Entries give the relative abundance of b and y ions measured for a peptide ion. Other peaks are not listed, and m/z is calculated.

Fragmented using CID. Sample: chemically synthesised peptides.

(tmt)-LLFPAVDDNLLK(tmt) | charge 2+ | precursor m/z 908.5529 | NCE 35
343.254 = 19 = b(1)
376.276 = 10 = y(1)
456.338 = 39 = b(2)
489.360 = 7 = y(2)
602.444 = 7 = y(3)
603.407 = 53 = b(3)
680.887 = 2 = y(10) 2+
700.460 = 2 = b(4)
716.487 = 31 = y(4)
771.497 = 6 = b(5)
831.514 = 21 = y(5)
870.565 = 7 = b(6)
946.541 = 11 = y(6)
985.592 = 15 = b(7)
1045.609 = 6 = y(7)
1100.619 = 20 = b(8)
1116.646 = 6 = y(8)
1213.699 = 100 = y(9)
1214.662 = 29 = b(9)
1327.746 = 6 = b(10)
1360.767 = 28 = y(10)
1440.830 = 8 = b(11)
1473.851 = 15 = y(11)

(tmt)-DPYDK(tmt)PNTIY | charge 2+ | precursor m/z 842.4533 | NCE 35
345.197 = 33 = b(1)
539.303 = 13 = b(5) 2+
540.300 = 6 = y(7) 2+
587.829 = 5 = b(6) 2+
605.313 = 3 = b(3)
607.309 = 4 = y(5)
621.832 = 1 = y(8) 2+
644.851 = 9 = b(7) 2+
670.358 = 5 = y(9) 2+
695.374 = 25 = b(8) 2+
720.340 = 100 = b(4)
751.916 = 62 = b(9) 2+
964.567 = 80 = y(6)
1077.598 = 9 = b(5)
1079.593 = 5 = y(7)
1339.710 = 44 = y(9)

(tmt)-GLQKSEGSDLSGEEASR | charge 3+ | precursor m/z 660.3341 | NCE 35
231.619 = 1 = y(4) 2+
262.151 = 7 = y(2)
287.192 = 11 = b(1)
328.718 = 3 = b(4) 2+
333.188 = 14 = y(3)
368.167 = 29 = y(7) 2+
372.234 = 22 = b(5) 2+
400.276 = 25 = b(2)
424.709 = 3 = y(8) 2+
436.756 = 35 = b(6) 2+
462.231 = 18 = y(4)
465.266 = 8 = b(7) 2+
482.223 = 3 = y(9) 2+
508.782 = 9 = b(8) 2+
525.739 = 11 = y(10) 2+
528.334 = 82 = b(3)
554.249 = 8 = y(11) 2+
566.296 = 88 = b(9) 2+
591.273 = 24 = y(5)
618.771 = 20 = y(12) 2+
622.838 = 23 = b(10) 2+
648.295 = 100 = y(6)
656.429 = 10 = b(4)
666.354 = 1 = b(11) 2+
726.334 = 15 = y(14) 2+
735.327 = 94 = y(7)
743.461 = 9 = b(5)
759.386 = 12 = b(13) 2+
790.363 = 4 = y(15) 2+
823.907 = 3 = b(14) 2+
846.905 = 2 = y(16) 2+
848.411 = 50 = y(8)
859.426 = 5 = b(15) 2+
872.504 = 5 = b(6)
902.942 = 3 = b(16) 2+
929.525 = 5 = b(7)
963.438 = 15 = y(9)
1016.557 = 2 = b(8)
1050.470 = 7 = y(10)
1107.491 = 18 = y(11)
1236.534 = 3 = y(12)
1323.566 = 3 = y(13)

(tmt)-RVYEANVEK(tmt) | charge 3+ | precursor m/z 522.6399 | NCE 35
193.639 = 2 = b(1) 2+
243.174 = 2 = b(2) 2+
302.697 = 3 = y(3) 2+
324.705 = 3 = b(3) 2+
359.718 = 2 = y(4) 2+
376.276 = 44 = y(1)
386.271 = 2 = b(1)
389.226 = 22 = b(4) 2+
395.237 = 2 = y(5) 2+
424.745 = 9 = b(5) 2+
459.758 = 12 = y(6) 2+
481.766 = 71 = b(6) 2+
485.340 = 6 = b(2)
505.318 = 100 = y(2)
531.301 = 13 = b(7) 2+
541.290 = 2 = y(7) 2+
590.824 = 1 = y(8) 2+
595.822 = 25 = b(8) 2+
604.387 = 28 = y(3)
648.403 = 1 = b(3)
718.430 = 11 = y(4)
777.446 = 4 = b(4)
789.467 = 7 = y(5)
848.483 = 6 = b(5)
962.526 = 8 = b(6)

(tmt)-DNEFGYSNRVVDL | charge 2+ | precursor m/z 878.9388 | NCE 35
345.197 = 4 = b(1)
459.240 = 1 = b(2)
588.283 = 6 = b(3)
656.810 = 6 = b(9) 2+
706.844 = 5 = y(12) 2+
715.410 = 1 = y(6)
735.351 = 3 = b(4)
755.878 = 10 = b(11) 2+
792.373 = 3 = b(5)
802.442 = 2 = y(7)
813.391 = 100 = b(12) 2+
955.436 = 4 = b(6)
1022.527 = 3 = y(9)
1042.468 = 2 = b(7)
1169.595 = 4 = y(10)
1412.680 = 4 = y(12)

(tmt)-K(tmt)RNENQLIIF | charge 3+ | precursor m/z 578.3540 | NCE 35
166.086 = 1 = y(1)
279.170 = 11 = y(2)
493.811 = 2 = b(4) 2+
505.338 = 7 = y(4)
550.832 = 2 = b(5) 2+
614.862 = 5 = b(6) 2+
671.404 = 32 = b(7) 2+
727.946 = 100 = b(8) 2+
784.488 = 42 = b(9) 2+

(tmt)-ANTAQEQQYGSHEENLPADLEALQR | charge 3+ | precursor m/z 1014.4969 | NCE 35
301.207 = 1 = b(1)
303.178 = 1 = y(2)
415.250 = 4 = b(2)
416.262 = 5 = y(3)
458.248 = 1 = y(8) 2+
487.299 = 30 = y(4)
516.298 = 7 = b(3)
563.317 = 1 = y(10) 2+
587.335 = 11 = b(4)
616.341 = 11 = y(5)
684.859 = 2 = y(12) 2+
715.394 = 20 = b(5)
729.425 = 92 = y(6)
749.381 = 6 = y(13) 2+
772.868 = 15 = b(12) 2+
817.910 = 11 = y(14) 2+
837.389 = 44 = b(13) 2+
844.436 = 41 = b(6)
861.426 = 5 = y(15) 2+
889.937 = 13 = y(16) 2+
901.911 = 52 = b(14) 2+
915.489 = 9 = y(8)
958.932 = 100 = b(15) 2+
971.469 = 16 = y(17) 2+
972.495 = 23 = b(7)
1064.001 = 6 = b(17) 2+
1099.519 = 10 = b(18) 2+
1100.553 = 33 = b(8)
1125.626 = 21 = y(10)
1157.033 = 52 = b(19) 2+
1213.575 = 8 = b(20) 2+
1228.078 = 2 = y(21) 2+
1239.669 = 19 = y(11)
1263.617 = 21 = b(9)
1278.096 = 19 = b(21) 2+
1313.615 = 9 = b(22) 2+
1320.638 = 14 = b(10)
1368.712 = 21 = y(12)
1370.157 = 20 = b(23) 2+
1371.142 = 15 = y(24) 2+
1407.670 = 22 = b(11)
1434.186 = 2 = b(24) 2+
1497.754 = 17 = y(13)
1544.729 = 4 = b(12)
1634.813 = 2 = y(14)
1778.867 = 5 = y(16)
1802.814 = 1 = b(14)

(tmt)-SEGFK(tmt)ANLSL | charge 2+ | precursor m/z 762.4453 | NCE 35
317.202 = 4 = b(1)
446.261 = 14 = y(4)
503.266 = 4 = b(3)
504.300 = 17 = b(5) 2+
539.818 = 12 = b(6) 2+
596.840 = 97 = b(7) 2+
650.335 = 5 = b(4)
653.382 = 84 = b(8) 2+
696.898 = 100 = b(9) 2+
874.556 = 7 = y(6)
1007.593 = 3 = b(5)
1021.624 = 2 = y(7)
1078.646 = 20 = y(8)
1192.673 = 3 = b(7)
1207.688 = 4 = y(9)

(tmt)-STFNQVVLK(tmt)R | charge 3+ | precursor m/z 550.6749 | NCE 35
175.119 = 26 = y(1)
266.692 = 2 = y(2) 2+
317.202 = 6 = b(1)
372.768 = 9 = y(4) 2+
418.250 = 19 = b(2)
422.303 = 13 = y(5) 2+
486.332 = 7 = y(6) 2+
532.377 = 19 = y(2)
543.353 = 4 = y(7) 2+
565.318 = 19 = b(3)
616.887 = 11 = y(8) 2+
645.461 = 11 = y(3)
667.411 = 26 = y(9) 2+
679.361 = 15 = b(4)
738.453 = 100 = b(9) 2+
744.529 = 11 = y(4)
807.420 = 31 = b(5)
843.598 = 6 = y(5)
906.488 = 13 = b(6)
971.656 = 2 = y(6)
1005.557 = 7 = b(7)
1118.641 = 4 = b(8)